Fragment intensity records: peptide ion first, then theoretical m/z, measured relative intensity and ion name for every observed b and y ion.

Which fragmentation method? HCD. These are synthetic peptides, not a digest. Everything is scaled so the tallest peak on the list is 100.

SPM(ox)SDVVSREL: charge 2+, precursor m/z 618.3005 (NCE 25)
132.102  3 y1+
185.092  16 b2+
261.145  6 y2+
332.127  7 b3+
417.246  12 y3+
419.159  11 b4+
488.232  8 b9++
504.278  54 y4+
526.258  41 y9++
534.186  27 b5+
552.753  52 b10++
574.784  100 y10++
603.346  57 y5+
633.255  24 b6+
702.414  33 y6+
732.323  18 b7+
817.441  27 y7+
819.355  4 b8+
904.473  61 y8+
975.456  7 b9+
1051.509  39 y9+
1104.499  2 b10+

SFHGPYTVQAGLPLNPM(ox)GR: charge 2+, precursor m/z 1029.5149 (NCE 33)
175.119  11 y1+
232.140  6 y2+
372.167  100 b3+
429.188  63 b4+
476.229  32 y4+
590.271  6 y5+
689.304  18 b6+
790.352  6 b7+
800.408  58 y7+
889.420  13 b8+
912.465  14 y17++
970.514  22 y9+
1017.479  15 b9+
1041.551  22 y10+
1145.537  7 b11+
1169.609  13 y11+
1258.621  25 b12+

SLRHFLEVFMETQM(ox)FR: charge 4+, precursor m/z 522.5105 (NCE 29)
175.119  7 y1+
321.180  5 b5++
322.187  18 y2+
377.722  10 b6++
442.243  52 b7++
469.223  30 y3+
491.777  100 b8++
494.283  12 b4+
565.311  53 b9++
597.281  21 y4+
630.832  10 b10++
641.352  6 b5+
695.353  4 b11++
698.329  25 y5+
827.372  4 y6+
883.478  16 b7+
982.547  20 b8+
1129.615  10 b9+

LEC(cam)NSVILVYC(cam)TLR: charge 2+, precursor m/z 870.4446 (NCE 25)
175.119  4 y1+
243.134  10 b2+
288.203  3 y2+
389.251  6 y3+
403.165  15 b3+
517.208  7 b4+
549.281  21 y4+
604.240  13 b5+
703.308  22 b6+
712.345  80 y5+
749.381  18 y12++
811.413  50 y6+
813.903  1 y13++
816.392  17 b7+
924.497  85 y7+
929.476  8 b8+
1028.544  13 b9+
1037.581  100 y8+
1136.650  25 y9+
1191.608  3 b10+
1223.682  14 y10+
1337.725  12 y11+
1497.755  6 y12+

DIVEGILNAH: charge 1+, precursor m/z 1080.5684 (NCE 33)
156.077  98 y1+
227.114  45 y2+
229.118  49 b2+
328.187  36 b3+
341.157  76 y3+
454.241  80 y4+
457.229  18 b4+
514.251  100 b5+
567.325  9 y5+
624.346  34 y6+
627.335  60 b6+
740.419  14 b7+
753.389  17 y7+
852.457  8 y8+
854.462  4 b8+
925.499  19 b9+
965.541  3 y9+

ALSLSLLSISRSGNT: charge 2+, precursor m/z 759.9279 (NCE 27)
120.066  1 y1+
185.128  18 b2+
234.108  6 y2+
272.160  28 b3+
291.130  2 y3+
378.162  8 y4+
385.245  12 b4+
467.751  1 y9++
472.277  17 b5+
524.293  1 y10++
534.263  24 y5+
567.809  1 y11++
571.351  1 b11++
585.361  21 b6+
614.867  1 b12++
621.295  57 y6+
624.351  1 y12++
643.377  1 b13++
667.867  2 y13++
698.445  9 b7+
700.399  2 b14++
734.379  33 y7+
785.477  4 b8+
821.411  100 y8+
898.561  1 b9+
934.495  62 y9+
985.593  2 b10+
1047.579  22 y10+
1134.611  34 y11+
1141.694  13 b11+
1228.726  4 b12+
1247.695  5 y12+
1285.747  4 b13+
1334.727  10 y13+
1399.790  1 b14+

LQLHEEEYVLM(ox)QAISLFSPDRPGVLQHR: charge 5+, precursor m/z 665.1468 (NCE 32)
147.417  4 y3+++
175.119  20 y1+
242.150  13 b2+
312.178  2 y2+
392.220  9 y10+++
421.230  7 y11+++
470.253  3 y12+++
481.786  21 y8++
492.293  4 b4+
521.746  11 b8++
539.299  4 y9++
553.320  5 y4+
571.280  23 b9++
587.826  55 y10++
598.332  3 y16+++
621.336  7 b5+
627.822  8 b10++
631.342  68 y11++
690.030  3 y18+++
701.340  8 b11++
704.876  98 y12++
750.378  6 b6+
761.418  33 y13++
800.887  11 b13++
804.934  100 y14++
861.476  41 y15++
879.421  14 b7+
896.995  20 y16++
961.024  9 y17++
1042.484  27 b8+
1141.552  25 b9+
1254.636  8 b10+
1401.672  3 b11+

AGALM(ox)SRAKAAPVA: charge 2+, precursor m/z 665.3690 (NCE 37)
129.066  15 b2+
189.123  15 y2+
200.103  39 b3+
286.176  100 y3+
313.187  10 b4+
357.213  13 y4+
487.266  8 b10++
522.785  10 b11++
571.311  14 b12++
620.845  6 b13++
703.356  7 b7+
774.393  5 b8+
870.516  9 y9+
902.488  6 b9+
973.525  17 b10+
1017.551  15 y10+
1044.562  57 b11+

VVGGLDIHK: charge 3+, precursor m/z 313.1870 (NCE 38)
142.589  1 y2++
147.113  20 y1+
199.144  6 b2+
256.166  1 b3+
256.645  1 y4++
284.172  100 y2+
313.187  4 b4+
341.698  2 y6++
370.208  1 y7++
397.256  17 y3+
512.283  27 y4+
625.367  2 y5+
682.388  1 y6+
739.410  3 y7+

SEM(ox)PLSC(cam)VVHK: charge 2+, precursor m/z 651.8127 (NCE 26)
147.113  11 y1+
217.082  12 b2+
284.172  7 y2+
364.117  23 b3+
383.240  4 y3+
470.258  8 y8++
543.775  44 y9++
574.254  4 b5+
729.371  16 y6+
842.455  4 y7+
939.508  100 y8+
1086.543  4 y9+

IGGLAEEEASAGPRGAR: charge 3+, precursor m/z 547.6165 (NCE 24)
171.113  11 b2+
175.119  2 y1+
228.134  17 b3+
303.178  1 y3+
307.180  1 y6++
341.218  10 b4+
342.699  1 y7++
386.215  2 y8++
412.255  6 b5+
421.733  6 y9++
486.254  10 y10++
541.298  5 b6+
550.776  30 y11++
615.297  56 y12++
650.816  100 y13++
707.358  7 y14++
735.868  32 y15++
764.379  75 y16++

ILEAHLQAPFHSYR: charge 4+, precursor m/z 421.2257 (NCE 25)
175.119  1 y1+
227.175  5 b2+
281.640  6 y4++
338.182  1 y2+
355.174  1 y5++
356.218  1 b3+
373.530  1 y9+++
403.701  8 y6++
419.216  17 y10+++
425.214  9 y3+
438.751  1 b8++
439.219  5 y7++
442.895  19 y11+++
485.909  41 y12+++
503.249  4 y8++
523.604  100 y13+++
559.791  10 y9++
562.273  8 y4+
564.314  2 b5+
628.320  7 y10++
663.839  9 y11++
709.342  3 y5+
728.360  3 y12++
806.394  6 y6+
877.432  2 y7+
1005.490  1 y8+
1118.574  1 y9+